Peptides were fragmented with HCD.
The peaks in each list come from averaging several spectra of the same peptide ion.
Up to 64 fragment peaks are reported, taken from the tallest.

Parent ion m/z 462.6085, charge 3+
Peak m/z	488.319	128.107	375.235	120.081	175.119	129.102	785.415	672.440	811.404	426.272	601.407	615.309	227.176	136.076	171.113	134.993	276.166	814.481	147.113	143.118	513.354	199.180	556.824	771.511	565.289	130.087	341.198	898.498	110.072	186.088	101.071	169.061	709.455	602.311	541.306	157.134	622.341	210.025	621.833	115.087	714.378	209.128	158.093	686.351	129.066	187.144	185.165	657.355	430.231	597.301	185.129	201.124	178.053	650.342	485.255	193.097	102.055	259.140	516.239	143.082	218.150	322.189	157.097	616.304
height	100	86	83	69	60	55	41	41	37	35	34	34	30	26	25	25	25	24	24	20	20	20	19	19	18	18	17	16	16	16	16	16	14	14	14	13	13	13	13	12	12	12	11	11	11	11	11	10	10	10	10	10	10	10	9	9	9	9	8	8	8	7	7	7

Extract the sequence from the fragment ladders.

Charge 3+ and m/z 462.6085 put the neutral mass of the precursor at 1384.804 Da.

For the y series, read from the C-terminus and start from water plus a proton (19.018):
y1 175.119: +156.101 = R
y2 276.166: +101.047 = T
y3 375.235: +99.069 = V
y4 488.319: +113.084 = L/I
y5 601.407: +113.088 = L/I
y6 672.440: +71.033 = A
y7 771.511: +99.071 = V
Final y -> MH+: 614.30 = an unread stretch

b series, read from the N-terminus, beginning at a proton (1.007):
b2 186.088: +185.081 = a gap (could be A + N, or G + Q, in either order)
b(n) 516.239: +330.151 = an unread stretch
b(n) 615.309: +99.070 = V
b(n) 714.378: +99.069 = V
b(n) 785.415: +71.037 = A
b(n) 898.498: +113.083 = L/I

Combined: [185.081 Da][330.151 Da]VVALLVTR. These steps give only the mass of each gap. Each L may be isoleucine.

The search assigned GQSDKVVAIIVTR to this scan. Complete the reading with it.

- GQ: calculated 185.080, observed 185.081
- SDK: calculated 330.154, observed 330.151
Its calculated mass is 1384.804 Da, and the precursor gives 1384.804.

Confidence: confident
Assignments: Imm-Q at 101.071; a2 at 158.093; b2-NH3 at 169.061; y1 at 175.119; b2 at 186.088; y2-NH3 at 259.140; y2 at 276.166; y3 at 375.235; int(SDKV) at 430.231; y4 at 488.319; b5 at 516.239; b6-H2O at 597.301; y5 at 601.407; b6 at 615.309; b6 isotope at 616.304; y6 at 672.440; b7 at 714.378; y7 at 771.511; b8 at 785.415; b9 at 898.498